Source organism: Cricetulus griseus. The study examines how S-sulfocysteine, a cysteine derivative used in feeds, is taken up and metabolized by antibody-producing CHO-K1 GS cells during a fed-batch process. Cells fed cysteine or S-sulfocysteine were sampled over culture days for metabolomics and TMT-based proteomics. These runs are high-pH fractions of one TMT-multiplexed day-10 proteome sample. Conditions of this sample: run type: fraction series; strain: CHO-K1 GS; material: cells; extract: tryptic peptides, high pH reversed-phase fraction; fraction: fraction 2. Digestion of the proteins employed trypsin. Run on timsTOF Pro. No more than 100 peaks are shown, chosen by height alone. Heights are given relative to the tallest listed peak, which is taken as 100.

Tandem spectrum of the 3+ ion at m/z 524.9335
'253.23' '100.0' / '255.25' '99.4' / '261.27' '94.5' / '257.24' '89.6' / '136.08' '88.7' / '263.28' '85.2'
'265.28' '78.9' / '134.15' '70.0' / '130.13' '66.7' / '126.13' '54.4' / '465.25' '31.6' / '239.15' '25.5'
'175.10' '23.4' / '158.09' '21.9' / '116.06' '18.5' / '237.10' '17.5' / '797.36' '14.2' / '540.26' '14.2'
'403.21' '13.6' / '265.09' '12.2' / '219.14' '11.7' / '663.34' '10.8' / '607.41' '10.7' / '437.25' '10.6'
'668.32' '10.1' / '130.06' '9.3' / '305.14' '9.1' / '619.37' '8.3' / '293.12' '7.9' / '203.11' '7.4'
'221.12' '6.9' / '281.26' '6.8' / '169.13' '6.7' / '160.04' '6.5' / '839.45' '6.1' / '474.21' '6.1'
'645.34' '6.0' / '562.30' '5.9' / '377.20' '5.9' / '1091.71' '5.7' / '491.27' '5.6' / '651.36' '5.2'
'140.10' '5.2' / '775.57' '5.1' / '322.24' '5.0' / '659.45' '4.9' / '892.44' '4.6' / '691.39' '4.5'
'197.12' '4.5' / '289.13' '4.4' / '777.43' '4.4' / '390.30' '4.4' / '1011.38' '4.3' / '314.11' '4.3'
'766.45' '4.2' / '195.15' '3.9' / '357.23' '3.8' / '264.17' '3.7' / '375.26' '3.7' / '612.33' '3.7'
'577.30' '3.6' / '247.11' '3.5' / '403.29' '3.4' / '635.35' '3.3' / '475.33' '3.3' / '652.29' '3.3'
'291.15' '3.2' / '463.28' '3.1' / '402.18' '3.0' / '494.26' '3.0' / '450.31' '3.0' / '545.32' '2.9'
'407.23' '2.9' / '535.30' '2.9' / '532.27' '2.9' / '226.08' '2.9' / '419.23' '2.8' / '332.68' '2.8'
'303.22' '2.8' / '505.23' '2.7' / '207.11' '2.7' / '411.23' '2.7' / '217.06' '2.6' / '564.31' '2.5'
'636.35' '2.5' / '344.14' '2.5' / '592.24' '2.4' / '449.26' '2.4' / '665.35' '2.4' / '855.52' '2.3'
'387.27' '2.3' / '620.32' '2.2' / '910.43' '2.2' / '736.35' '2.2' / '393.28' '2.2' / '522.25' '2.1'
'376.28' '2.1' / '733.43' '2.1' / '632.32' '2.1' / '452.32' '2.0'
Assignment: [TMTpro]-C[Carbamidomethyl]PTLEQYAMR - 0.99
Modifications: a TMTpro tag on the N-terminus and carbamidomethylation on C1 | Molecular formula: C61[13C]7H110N16[15N]2O20S2 | Error: +1.6 ppm | Intensity explained: 31% | Cleavages seen: 7 of 9 | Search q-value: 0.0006 | Order not fixed by the main ion series: A8-R10
Ion assignments: 136.08 (immonium Y), 134.15 (reporter ion), 130.13 (reporter ion), 126.13 (reporter ion), 465.25 (b(1)+), 158.09 (y(1)-NH3+), 797.36 (y(6)+), 540.26 (y(4)+), 663.34 (b(3)+), 437.25 (a(1)+), 668.32 (y(5)+), 645.34 (b(3)-H2O+), 562.30 (b(2)+), 377.20 (y(3)+), 892.44 (y(7)-H2O+), 289.13 (y(2)-NH3+), 635.35 (a(3)+), 636.35 (a(3)+ 13C), 910.43 (y(7)+), 522.25 (y(4)-H2O+)